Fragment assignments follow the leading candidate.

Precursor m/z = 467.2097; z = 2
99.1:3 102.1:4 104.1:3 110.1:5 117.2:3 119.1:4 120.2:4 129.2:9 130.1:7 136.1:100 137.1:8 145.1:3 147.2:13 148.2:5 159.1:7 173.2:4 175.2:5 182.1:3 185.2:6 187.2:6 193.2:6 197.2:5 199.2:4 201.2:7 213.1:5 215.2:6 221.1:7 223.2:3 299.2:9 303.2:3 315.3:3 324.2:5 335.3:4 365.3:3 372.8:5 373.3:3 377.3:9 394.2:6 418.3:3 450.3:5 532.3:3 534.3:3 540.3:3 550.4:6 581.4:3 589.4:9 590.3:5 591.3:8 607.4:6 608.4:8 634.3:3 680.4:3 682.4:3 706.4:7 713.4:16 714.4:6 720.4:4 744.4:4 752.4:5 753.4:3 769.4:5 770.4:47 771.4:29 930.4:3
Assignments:
182.1 → y1 +Y
394.2 → y3 +PD
550.4 → y4 +R
713.4 → y5 +Y
770.4 → y6 +G
221.1 → b2 +YG
540.3 → b4 +YR
532.3 → y4-H2O
193.2 → a2
714.4 → y5 isotope
771.4 → y6 isotope
Match: YGYRPDY
Reliability: confident
Not ruled out: n/a
Chemical formula: C44H56N10O13 | Mass error: +2.2 ppm | Explained intensity: 27% | Bonds covered: 5 of 6 | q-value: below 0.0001 | Protein: Rhomboid family protein (Nmar_1635, A9A653) | Neutral mass: 932.405 Da

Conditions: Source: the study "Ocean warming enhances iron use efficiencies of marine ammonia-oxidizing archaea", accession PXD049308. Sample species: Nitrosopumilus maritimus SCM1. The sample: strain: SCM1; material: whole cells; medium: trace metal clean medium with 1 mM ammonia. The protein sample was treated with trypsin for digestion. Acquired on Orbitrap Fusion. Expect fragment mass errors of up to 0.5 m/z.